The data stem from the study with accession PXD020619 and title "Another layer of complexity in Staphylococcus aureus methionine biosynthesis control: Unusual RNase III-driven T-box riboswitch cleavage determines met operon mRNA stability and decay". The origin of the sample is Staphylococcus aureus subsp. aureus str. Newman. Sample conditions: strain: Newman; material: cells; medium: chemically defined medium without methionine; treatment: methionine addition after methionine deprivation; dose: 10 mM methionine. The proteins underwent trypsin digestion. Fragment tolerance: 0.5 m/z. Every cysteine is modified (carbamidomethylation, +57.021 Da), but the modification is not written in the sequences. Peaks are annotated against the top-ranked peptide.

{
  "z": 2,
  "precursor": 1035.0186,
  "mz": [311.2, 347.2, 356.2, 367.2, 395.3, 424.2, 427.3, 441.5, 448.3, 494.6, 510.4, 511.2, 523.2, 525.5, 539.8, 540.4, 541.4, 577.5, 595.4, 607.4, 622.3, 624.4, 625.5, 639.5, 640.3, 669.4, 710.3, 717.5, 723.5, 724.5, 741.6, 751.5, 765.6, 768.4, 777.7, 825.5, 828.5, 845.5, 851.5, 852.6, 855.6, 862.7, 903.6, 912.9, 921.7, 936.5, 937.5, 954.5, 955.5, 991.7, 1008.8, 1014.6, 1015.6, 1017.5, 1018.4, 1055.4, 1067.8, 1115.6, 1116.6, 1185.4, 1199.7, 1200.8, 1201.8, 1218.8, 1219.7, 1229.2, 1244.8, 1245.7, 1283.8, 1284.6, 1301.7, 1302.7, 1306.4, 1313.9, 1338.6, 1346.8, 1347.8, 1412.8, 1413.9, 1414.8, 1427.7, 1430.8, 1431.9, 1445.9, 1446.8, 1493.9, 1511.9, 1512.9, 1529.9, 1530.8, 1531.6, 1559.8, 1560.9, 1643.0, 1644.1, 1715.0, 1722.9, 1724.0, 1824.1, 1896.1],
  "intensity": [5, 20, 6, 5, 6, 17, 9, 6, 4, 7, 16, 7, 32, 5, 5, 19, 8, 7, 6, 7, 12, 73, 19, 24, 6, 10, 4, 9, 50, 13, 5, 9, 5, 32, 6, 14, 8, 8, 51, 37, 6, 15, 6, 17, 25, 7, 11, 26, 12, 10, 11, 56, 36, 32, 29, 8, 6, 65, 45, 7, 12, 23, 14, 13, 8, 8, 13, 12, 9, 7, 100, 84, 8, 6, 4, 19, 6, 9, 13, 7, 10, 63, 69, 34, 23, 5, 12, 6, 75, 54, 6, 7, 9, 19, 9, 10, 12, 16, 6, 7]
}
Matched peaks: y3 347.2, y4 510.4, y5 624.4, y6 723.5, y7 851.5, y8 1014.6, y9 1115.6, y10 1244.8, y11 1301.7, y12 1430.8, y13 1529.9, y13++ 765.6, y14 1643.0, y16++ 921.7, b3 356.2, b4 427.3, b5 540.4, b6 639.5, b7 768.4, b8 825.5, b9 954.5, b11 1218.8, b12 1346.8, b13 1445.9, b14 1559.8, b15 1722.9, y5-NH3 607.4, y12-H2O 1412.8, b7-NH3 751.5, b9-H2O 936.5, b9-NH3 937.5, b13-H2O 1427.7, y4 isotope 511.2, b5 isotope 541.4, y5 isotope 625.5, b6 isotope 640.3, y6 isotope 724.5, b9 isotope 955.5, y8 isotope 1015.6, y9 isotope 1116.6, b11 isotope 1219.7, y10 isotope 1245.7, y11 isotope 1302.7, b12 isotope 1347.8, y12 isotope 1431.9, b13 isotope 1446.8, y13 isotope 1530.8, y14 isotope 1644.1, b15 isotope 1724.0
Ranking:
  VQQAIVEGETYQVNYTAR (99%)
Modifications: none | Formula: C90H141N25O31 | Intensity explained: 72% | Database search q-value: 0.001 | Protein's organism: Staphylococcus aureus | Neutral mass: 2068.023 Da | Order taken from the database: V1-Q2, T16-R18